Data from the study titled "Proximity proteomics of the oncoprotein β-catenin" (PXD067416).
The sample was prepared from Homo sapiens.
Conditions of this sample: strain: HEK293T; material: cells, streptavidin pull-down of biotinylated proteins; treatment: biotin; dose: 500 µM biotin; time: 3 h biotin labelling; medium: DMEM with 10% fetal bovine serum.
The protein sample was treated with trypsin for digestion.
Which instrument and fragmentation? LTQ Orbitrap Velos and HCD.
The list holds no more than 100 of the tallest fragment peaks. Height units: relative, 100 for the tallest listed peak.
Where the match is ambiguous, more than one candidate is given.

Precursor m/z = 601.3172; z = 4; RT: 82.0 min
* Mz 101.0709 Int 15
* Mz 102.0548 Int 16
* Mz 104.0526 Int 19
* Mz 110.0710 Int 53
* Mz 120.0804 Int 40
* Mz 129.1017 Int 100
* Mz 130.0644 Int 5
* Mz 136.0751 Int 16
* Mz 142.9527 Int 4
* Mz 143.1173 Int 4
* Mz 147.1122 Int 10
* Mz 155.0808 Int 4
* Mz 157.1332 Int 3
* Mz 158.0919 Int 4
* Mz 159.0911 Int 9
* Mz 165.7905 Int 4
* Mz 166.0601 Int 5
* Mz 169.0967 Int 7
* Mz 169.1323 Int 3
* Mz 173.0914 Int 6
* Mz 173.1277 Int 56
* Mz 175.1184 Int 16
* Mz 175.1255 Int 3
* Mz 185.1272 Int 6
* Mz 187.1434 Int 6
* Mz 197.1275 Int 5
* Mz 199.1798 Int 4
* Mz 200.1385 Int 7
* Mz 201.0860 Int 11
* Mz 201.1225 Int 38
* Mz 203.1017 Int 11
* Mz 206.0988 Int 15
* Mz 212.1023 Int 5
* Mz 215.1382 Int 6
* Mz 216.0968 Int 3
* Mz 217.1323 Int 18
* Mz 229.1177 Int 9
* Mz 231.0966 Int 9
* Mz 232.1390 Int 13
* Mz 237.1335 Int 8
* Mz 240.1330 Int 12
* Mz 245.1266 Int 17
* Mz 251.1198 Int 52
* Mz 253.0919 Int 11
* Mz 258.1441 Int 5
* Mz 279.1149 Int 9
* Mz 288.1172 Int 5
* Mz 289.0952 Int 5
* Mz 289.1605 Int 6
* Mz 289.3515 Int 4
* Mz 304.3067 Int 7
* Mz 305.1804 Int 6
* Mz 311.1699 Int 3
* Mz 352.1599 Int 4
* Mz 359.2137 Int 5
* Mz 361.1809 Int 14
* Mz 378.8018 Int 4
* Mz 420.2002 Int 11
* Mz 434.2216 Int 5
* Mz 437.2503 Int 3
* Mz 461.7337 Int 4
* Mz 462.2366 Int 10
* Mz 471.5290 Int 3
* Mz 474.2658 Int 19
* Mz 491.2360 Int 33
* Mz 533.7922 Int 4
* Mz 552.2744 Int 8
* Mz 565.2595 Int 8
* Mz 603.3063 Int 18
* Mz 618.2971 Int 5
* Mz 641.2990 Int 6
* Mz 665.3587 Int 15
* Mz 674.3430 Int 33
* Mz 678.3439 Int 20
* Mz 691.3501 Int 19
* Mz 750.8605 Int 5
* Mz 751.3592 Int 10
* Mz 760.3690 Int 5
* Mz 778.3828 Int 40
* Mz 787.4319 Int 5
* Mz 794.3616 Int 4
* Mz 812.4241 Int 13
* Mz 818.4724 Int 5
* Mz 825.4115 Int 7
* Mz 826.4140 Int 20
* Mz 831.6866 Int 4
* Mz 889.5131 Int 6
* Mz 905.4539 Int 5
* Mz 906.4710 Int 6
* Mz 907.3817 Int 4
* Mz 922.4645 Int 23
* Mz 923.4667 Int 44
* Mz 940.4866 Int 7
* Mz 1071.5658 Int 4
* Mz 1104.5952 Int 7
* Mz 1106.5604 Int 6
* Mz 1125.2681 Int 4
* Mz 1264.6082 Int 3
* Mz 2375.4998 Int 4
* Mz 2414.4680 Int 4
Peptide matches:
  SLVHDLFQKVEEAKSSLAMNR (very strong, 99%)
Modified residues: none | Elemental formula: C104H172N30O33S | Calculated mass: 2401.2424 Da | Precursor error: -1.1 ppm | Intensity explained: 48% | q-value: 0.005 | Stretches of unproven order: S1-L2, V3-H4, K9-V10, E12-A13, S16-L17
Assignments: 175.12 (y1) | 289.16 (y2) | 420.20 (y3) | 491.24 (y4) | 691.35 (y6) | 778.38 (y7) | 906.47 (y8) | 1106.56 (y10) | 618.30 (y11 2+) | 201.12 (b2) | 437.25 (b4) | 552.27 (b5) | 665.36 (b6) | 812.42 (b7) | 940.49 (b8) | 158.09 (y1-NH3) | 760.37 (y7-H2O) | 922.46 (b8-H2O) | 923.47 (b8-NH3) | 461.73 (b8-H2O 2+) | 462.24 (b8-NH3 2+) | 173.13 (a2) | 157.13 (int(LA-CO)) | 173.09 (int(EA-CO)) | 185.13 (int(LA)) | 200.14 (int(AK)) | 201.09 (int(EA)) | 229.12 (int(DL)) | 237.13 (int(VH)) | 253.09 (int(HD)) | 352.16 (int(VHD)) | 101.07 (imm. Q) | 102.05 (imm. E) | 104.05 (imm. M) | 110.07 (imm. H) | 120.08 (imm. F)
Apparently also in the isolation window: TEGLSVLSQAMAVIKEK, 3+, precursor 602.00. Ions: 147.11 (y1) | 231.10 (b2) | 288.12 (b3) | 818.47 (y7) | 889.51 (y8) | 1104.60 (y10)